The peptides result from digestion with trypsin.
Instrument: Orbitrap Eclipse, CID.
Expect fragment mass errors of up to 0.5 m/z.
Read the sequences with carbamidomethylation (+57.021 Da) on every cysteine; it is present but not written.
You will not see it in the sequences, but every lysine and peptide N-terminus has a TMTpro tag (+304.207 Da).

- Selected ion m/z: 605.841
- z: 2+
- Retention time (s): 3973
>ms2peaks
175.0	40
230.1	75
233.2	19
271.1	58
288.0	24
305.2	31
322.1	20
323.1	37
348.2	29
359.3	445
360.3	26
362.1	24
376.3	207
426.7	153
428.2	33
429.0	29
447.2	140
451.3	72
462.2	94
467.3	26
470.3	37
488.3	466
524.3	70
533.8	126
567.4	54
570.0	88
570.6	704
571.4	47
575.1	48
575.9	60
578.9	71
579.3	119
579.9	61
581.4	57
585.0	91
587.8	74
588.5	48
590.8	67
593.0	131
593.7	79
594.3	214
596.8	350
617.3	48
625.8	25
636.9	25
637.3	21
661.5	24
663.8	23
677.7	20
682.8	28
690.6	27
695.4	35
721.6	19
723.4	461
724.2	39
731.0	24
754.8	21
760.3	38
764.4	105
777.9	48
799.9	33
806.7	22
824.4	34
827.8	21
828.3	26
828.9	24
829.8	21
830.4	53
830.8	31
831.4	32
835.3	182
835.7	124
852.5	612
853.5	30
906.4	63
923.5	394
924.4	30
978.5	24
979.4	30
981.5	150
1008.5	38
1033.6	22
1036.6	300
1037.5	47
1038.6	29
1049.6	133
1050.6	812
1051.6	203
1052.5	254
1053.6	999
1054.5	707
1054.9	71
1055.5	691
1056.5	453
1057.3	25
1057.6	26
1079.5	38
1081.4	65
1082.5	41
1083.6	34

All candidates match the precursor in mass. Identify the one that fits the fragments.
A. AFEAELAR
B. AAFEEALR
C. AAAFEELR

AAFEEALR, candidate B. Matched fragment ions of the b and y series: 8 for A, 14 for B and 8 for C.

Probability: 99%
Ions assigned: 852.5 is b5, 488.3 is y4, 723.4 is b4, 359.3 is y3, 923.5 is b6, 596.8 is parent-H2O(2+), 1036.6 is b7, 594.3 is b3, 376.3 is b1, 835.3 is y7, 447.2 is b2, 764.4 is y6, 617.3 is y5, 1037.5 is b7 M+1, 175.0 is y1, 724.2 is b4 M+1, 1008.5 is a7, 470.3 is y4-H2O, 695.4 is a4, 853.5 is b5 M+1, 924.4 is b6 M+1, 348.2 is a1, 360.3 is y3 M+1